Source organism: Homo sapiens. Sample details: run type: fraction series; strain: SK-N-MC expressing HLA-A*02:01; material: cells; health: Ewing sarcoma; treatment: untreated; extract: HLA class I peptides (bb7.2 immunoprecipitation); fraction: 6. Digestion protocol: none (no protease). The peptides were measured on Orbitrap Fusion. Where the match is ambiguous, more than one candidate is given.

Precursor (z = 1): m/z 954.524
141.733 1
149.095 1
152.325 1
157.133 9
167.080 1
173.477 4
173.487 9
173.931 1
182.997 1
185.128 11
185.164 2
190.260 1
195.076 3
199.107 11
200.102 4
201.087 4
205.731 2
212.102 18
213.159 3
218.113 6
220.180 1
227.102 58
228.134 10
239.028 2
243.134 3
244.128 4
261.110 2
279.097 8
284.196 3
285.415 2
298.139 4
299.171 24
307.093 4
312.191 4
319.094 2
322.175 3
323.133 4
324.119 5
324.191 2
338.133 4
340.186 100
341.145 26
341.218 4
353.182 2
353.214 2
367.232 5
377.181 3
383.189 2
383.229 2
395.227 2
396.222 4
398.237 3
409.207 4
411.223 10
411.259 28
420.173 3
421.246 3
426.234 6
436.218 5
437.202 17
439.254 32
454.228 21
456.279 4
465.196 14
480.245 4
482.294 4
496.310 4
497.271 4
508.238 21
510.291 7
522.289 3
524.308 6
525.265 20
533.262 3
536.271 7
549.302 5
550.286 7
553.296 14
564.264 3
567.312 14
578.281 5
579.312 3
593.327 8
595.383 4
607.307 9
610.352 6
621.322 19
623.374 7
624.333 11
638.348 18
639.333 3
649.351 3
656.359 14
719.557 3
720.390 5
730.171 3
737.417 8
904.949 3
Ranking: {"ALNPELVQA": "almost certain, 99%"}
Modifications: none; Formula: C42H71N11O14; Protein: Hepatocyte growth factor receptor (MET, P08581); Taxon: Homo sapiens; Observed mass: 953.517 Da; Order not fixed by the main ion series: A1-L2, Q8-A9
Ions assigned: 157.133 a2, 185.128 b2, 200.102 y2-H2O, 218.113 y2, 299.171 b3, 322.175 internal PEL-H2O, 323.133 internal NPE-H2O, 340.186 internal PEL, 341.145 internal NPE, 341.218 internal LVQ, 396.222 b4, 439.254 internal PELV, 454.228 internal LNPE, 497.271 a5, 508.238 b5-NH3, 525.265 b5, 567.312 internal PELVQ, 610.352 a6, 621.322 b6-NH3, 638.348 b6, 639.333 y6-NH3, 656.359 y6, 720.390 b7-NH3, 737.417 b7